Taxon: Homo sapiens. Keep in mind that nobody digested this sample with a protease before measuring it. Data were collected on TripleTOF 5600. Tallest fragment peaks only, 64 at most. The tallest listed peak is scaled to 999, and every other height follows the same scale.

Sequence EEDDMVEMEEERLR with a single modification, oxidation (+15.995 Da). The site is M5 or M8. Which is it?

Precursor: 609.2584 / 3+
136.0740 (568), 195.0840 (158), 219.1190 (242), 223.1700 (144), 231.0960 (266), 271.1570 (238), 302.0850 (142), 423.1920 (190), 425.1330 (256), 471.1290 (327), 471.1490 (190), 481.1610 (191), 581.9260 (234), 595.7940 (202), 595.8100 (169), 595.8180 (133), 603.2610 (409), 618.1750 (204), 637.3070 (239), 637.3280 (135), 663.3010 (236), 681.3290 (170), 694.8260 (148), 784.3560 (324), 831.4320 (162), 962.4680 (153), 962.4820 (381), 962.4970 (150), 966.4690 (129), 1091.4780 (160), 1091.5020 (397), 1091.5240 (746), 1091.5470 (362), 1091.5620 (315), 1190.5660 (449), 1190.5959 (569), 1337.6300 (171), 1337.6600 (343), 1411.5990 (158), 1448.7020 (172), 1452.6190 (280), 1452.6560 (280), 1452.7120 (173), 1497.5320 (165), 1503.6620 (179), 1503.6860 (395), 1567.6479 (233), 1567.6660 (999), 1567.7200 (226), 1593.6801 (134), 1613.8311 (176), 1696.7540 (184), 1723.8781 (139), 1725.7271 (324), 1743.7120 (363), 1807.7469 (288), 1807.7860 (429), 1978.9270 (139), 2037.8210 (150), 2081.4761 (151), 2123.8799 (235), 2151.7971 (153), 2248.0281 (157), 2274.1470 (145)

Localization to M5 is in line with y9(2+) at 595.7940, y8 at 1091.5240 and y9 at 1190.5959; localization to M8 is not. The modification lies on M5, hence EEDDM[Oxidation]VEMEEERLR.

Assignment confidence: 99%
Annotation: 231.0960 is a2 | 471.1290 is b4-H2O | 595.7940 is y9(2+) | 603.2610 is p-H2O(3+) | 618.1750 is b5-H2O | 784.3560 is y12(2+) | 831.4320 is y6 | 962.4680 is y7 | 1091.5240 is y8 | 1190.5959 is y9 | 1337.6300 is y10 | 1452.6560 is y11 | 1503.6860 is y12-CH4SO | 1567.6660 is y12 | 1696.7540 is y13